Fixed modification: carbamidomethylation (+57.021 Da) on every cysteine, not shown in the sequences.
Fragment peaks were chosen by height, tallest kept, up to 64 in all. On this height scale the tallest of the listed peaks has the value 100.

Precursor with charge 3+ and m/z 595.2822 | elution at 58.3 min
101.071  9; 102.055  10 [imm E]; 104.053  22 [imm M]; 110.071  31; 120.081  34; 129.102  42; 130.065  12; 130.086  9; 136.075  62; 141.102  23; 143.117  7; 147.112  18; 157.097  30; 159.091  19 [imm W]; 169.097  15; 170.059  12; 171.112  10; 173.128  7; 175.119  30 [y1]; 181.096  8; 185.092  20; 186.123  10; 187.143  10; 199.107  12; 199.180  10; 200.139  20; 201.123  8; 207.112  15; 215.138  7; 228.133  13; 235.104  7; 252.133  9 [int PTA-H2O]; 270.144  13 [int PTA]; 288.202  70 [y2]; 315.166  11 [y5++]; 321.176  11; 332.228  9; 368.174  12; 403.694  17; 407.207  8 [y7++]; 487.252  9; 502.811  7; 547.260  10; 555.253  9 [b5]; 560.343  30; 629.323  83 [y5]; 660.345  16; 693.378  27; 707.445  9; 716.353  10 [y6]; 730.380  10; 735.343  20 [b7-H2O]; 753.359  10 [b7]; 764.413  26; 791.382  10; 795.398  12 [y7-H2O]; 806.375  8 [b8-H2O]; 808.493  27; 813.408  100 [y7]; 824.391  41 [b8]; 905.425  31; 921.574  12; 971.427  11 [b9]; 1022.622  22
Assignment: WPSPSPTAM(ox)PSPEDLR
Confidence: 0.99
Other contenders: none
Modifications: oxidation on M9
Chemical formula: C78H118N20O26S
Explained intensity: 40%
Bonds covered: 8 of 15
Source protein: Protein MENT (MENT, Q9BUN1)
Position in protein: 185-200
Neutral mass: 1782.825 Da
Residues whose order the peaks leave open: W1-S5, P6-T7, P12-D14

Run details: The sample is from Homo sapiens. Recorded for this sample: material: ejaculated spermatozoa. The proteins had been digested by trypsin. The data were collected using HCD fragmentation.